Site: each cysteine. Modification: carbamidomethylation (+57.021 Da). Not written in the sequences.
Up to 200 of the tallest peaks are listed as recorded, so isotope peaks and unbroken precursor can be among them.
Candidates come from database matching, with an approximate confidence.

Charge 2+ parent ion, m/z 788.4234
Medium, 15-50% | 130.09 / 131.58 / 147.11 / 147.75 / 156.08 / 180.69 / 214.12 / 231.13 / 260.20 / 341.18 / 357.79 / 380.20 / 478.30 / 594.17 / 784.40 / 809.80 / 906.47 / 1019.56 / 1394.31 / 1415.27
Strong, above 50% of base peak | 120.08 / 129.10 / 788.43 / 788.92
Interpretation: KADELLQNADAFIK
How sure: fairly high
Could also be: none close
Modified residues: none | Calculated monoisotopic mass: 1574.8304 Da | Precursor error: +1.2 ppm | Cleavages seen: 5 of 13 | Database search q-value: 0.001 | From protein: Uncharacterized protein (LOC112281944, A9RJU4) | Species: Physcomitrium patens | Precursor neutral mass: 1574.832 Da | Residues the ladder does not order: K1-L5, Q7-D10, A11-F12
Fragment matches: [(120.08, "imm(F)"), (129.10, "y1-H2O"), (130.09, "y1-NH3"), (147.11, "y1"), (260.20, "y2"), (478.30, "y4"), (906.47, "y8"), (1019.56, "y9")]

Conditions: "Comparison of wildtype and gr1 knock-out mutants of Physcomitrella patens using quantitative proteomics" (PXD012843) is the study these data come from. Sampled organism(s): Physcomitrium patens. Experimental condition: material: protonema; treatment: low light; mixed genotypes: wild type background (plastid roGFP2 sensor line) and gr1 knockout. Digestion was done with trypsin. The fragmentation method was HCD, and the measurements were made on Q Exactive.